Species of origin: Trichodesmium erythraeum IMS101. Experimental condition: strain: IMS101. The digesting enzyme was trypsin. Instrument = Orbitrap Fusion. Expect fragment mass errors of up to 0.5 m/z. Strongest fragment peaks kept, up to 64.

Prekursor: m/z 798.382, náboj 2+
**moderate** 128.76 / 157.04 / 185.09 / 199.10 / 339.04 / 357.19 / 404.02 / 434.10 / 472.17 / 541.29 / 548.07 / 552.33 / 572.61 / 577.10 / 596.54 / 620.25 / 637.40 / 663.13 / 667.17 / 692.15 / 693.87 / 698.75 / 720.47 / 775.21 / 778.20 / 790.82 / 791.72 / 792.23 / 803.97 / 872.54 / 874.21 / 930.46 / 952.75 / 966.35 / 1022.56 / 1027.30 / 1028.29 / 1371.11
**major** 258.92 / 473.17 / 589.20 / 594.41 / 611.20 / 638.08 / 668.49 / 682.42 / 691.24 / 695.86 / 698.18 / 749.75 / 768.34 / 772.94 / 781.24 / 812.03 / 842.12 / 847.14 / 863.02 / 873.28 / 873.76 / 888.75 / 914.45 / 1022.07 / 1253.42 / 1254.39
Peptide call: TLKPEMDGLFC(+57.02)ER (probable)
Modifications: carbamidomethylation on C11 | Chemical formula: C68H110N18O22S2 | Calculated monoisotopic mass: 1594.7483 Da | Share of listed intensity explained: 22% | Protein: DNA-directed RNA polymerase subunit gamma (rpoC1, Q110H2) | Position in protein: 48-60
Fragment assignments:
157.04,y(1)-H2O
541.29,a(5)
552.33,b(5)-NH3
611.20,y(4)
691.24,y(11)++
781.24,y(6)
872.54,b(8)
1027.30,y(8)
1253.42,y(10)
1254.39,y(10) isotope